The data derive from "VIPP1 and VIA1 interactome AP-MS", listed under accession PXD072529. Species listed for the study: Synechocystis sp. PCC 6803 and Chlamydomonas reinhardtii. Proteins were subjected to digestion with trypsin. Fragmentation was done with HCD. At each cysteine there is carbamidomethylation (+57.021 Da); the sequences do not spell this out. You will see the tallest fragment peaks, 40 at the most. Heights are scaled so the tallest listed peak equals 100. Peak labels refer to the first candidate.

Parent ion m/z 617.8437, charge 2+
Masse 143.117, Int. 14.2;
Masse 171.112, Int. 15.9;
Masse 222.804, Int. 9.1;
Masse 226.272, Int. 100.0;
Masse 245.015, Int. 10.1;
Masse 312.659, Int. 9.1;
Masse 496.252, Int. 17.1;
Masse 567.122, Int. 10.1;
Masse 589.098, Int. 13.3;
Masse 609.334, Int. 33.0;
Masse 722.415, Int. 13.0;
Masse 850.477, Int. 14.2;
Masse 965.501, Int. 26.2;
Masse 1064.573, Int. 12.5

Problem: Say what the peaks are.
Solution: 496.252 is y4; 609.334 is y5 +L; 722.415 is y6 +I; 850.477 is y7 +Q; 965.501 is y8 +D; 1064.573 is y9 +V; 171.112 is b2 +GL; 143.117 is a2

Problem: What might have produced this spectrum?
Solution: GLVDQILTYGR, probability 99%

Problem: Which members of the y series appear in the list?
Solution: y4, y5, y6, y7, y8 and y9.

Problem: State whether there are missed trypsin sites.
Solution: No, none.

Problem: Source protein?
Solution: PDZ domain-containing protein (CHLRE_12g498500v5, A0A2K3D3G2, Chlamydomonas reinhardtii), residues 330 to 340.

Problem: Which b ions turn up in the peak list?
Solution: b2.